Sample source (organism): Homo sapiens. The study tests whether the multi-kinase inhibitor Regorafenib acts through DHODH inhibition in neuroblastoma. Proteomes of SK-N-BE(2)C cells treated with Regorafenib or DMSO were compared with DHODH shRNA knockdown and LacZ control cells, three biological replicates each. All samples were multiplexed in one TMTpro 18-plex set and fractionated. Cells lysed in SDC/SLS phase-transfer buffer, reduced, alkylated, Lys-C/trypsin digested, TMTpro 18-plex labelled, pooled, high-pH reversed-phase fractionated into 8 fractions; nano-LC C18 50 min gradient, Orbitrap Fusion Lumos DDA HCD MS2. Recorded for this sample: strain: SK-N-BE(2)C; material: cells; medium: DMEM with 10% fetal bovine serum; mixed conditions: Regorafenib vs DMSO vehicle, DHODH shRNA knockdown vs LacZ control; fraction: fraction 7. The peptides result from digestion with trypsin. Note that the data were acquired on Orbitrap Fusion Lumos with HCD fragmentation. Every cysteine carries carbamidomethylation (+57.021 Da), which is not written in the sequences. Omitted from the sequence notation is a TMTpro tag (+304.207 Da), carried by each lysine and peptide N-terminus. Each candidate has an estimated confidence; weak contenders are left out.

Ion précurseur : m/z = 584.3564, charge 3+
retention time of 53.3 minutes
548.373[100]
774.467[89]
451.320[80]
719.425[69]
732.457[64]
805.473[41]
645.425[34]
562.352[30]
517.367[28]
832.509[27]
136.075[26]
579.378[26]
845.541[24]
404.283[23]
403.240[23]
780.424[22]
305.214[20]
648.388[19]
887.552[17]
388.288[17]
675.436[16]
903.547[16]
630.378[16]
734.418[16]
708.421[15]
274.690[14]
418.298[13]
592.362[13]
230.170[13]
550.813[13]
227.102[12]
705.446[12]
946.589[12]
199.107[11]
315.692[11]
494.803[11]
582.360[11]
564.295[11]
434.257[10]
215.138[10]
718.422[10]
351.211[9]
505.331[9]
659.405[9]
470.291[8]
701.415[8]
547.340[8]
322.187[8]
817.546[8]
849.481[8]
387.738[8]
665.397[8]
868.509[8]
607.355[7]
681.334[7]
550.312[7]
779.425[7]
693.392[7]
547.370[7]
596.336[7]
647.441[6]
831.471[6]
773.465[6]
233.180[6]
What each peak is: 305.214 [intact tag], 403.240 [y4^2], 418.298 [b1], 451.320 [y1], 505.331 [b2], 562.352 [b3], 579.378 [y2], 647.441 [a4], 675.436 [b4], 708.421 [y3], 732.457 [b5], 805.473 [y4], 817.546 [a6], 845.541 [b6], 946.589 [b7]
Candidates: {"ISGLGLTPEQK": 0.99}
Mods: only the fixed ones | Elemental formula: C66[13C]14H137N15[15N]4O23 | Calculated mass: 1750.0486 Da | Mass error: -0.7 ppm | Matched intensity: 32% | Cleavages seen: 10 of 10 | Protein: Apoptosis-inducing factor 1, mitochondrial (AIFM1, O95831) | Residues: 99-109 | Neutral mass: 1750.047 Da